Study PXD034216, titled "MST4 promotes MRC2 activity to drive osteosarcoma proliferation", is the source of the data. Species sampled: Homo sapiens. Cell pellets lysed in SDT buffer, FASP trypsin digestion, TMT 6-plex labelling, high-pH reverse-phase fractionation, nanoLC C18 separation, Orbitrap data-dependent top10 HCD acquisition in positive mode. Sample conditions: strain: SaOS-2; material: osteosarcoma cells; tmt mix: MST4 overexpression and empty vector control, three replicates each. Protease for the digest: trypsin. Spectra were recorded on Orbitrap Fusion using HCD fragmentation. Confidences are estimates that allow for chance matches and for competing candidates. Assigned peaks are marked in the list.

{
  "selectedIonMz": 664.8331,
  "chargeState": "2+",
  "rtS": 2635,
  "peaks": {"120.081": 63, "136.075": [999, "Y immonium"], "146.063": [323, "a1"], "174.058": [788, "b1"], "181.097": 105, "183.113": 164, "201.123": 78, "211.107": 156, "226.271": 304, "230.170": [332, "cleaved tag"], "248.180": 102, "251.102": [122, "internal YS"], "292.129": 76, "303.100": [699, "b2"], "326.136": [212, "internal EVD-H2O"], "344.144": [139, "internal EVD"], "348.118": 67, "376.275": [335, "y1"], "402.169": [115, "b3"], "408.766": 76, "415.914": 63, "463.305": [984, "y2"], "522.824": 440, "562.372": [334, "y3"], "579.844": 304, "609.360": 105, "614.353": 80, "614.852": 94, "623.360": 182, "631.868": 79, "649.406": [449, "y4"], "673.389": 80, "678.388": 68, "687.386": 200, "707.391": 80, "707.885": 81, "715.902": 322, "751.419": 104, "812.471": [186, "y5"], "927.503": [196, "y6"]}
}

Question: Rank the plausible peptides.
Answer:
1. [Acetyl]-MEVDYSVSK[TMT6plex]: 99%

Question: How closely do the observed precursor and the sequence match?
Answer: The computed m/z is 664.8339; the error is therefore -1.2 ppm.

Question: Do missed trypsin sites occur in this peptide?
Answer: Missed cleavages: none.

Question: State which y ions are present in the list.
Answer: y1, y2, y3, y4, y5 and y6.

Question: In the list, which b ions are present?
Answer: b1, b2 and b3.